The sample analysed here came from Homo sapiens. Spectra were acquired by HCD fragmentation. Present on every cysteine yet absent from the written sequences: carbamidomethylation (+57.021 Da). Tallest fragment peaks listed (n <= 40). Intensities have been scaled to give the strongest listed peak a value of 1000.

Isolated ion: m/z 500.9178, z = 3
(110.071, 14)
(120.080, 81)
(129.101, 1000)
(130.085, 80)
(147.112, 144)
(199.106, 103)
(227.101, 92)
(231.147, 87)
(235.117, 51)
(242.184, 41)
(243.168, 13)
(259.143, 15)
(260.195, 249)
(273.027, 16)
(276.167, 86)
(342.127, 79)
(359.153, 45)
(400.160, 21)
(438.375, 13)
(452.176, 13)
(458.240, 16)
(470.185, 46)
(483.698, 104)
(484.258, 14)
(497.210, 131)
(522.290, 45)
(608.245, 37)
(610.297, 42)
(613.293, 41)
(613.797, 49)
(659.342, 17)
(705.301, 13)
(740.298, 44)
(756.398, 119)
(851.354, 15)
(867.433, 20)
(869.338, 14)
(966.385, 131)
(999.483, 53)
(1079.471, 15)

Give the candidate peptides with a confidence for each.
1. FKPEDQPHFDIK [firm, 99%]

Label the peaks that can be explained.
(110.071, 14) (immonium H)
(120.080, 81) (immonium F)
(129.101, 1000) (y1-H2O)
(130.085, 80) (y1-NH3)
(147.112, 144) (y1)
(199.106, 103) (n/a)
(227.101, 92) (n/a)
(231.147, 87) (n/a)
(235.117, 51) (n/a)
(242.184, 41) (y2-H2O)
(243.168, 13) (y2-NH3)
(259.143, 15) (b2-NH3)
(260.195, 249) (y2)
(273.027, 16) (n/a)
(276.167, 86) (b2)
(342.127, 79) (int. PED)
(359.153, 45) (n/a)
(400.160, 21) (int. HFD)
(438.375, 13) (n/a)
(452.176, 13) (n/a)
(458.240, 16) (n/a)
(470.185, 46) (int. PEDQ)
(483.698, 104) (n/a)
(484.258, 14) (b4-H2O)
(497.210, 131) (int. PHFD)
(522.290, 45) (y4)
(608.245, 37) (n/a)
(610.297, 42) (int. PHFDI)
(613.293, 41) (y10 2+)
(613.797, 49) (y10 2+ isotope)
(659.342, 17) (y5)
(705.301, 13) (n/a)
(740.298, 44) (n/a)
(756.398, 119) (y6)
(851.354, 15) (n/a)
(867.433, 20) (y7-NH3)
(869.338, 14) (n/a)
(966.385, 131) (n/a)
(999.483, 53) (y8)
(1079.471, 15) (n/a)

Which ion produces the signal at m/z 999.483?
The ion observed at m/z 999.483 is y8. It represents the last 8 residues (DQPHFDIK), charge 1+.

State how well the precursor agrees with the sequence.
Calc. m/z 500.9209, error -6.2 ppm.

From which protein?
Neudesin (NENF, Q9UMX5), residues 158 to 169.

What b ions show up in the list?
b2.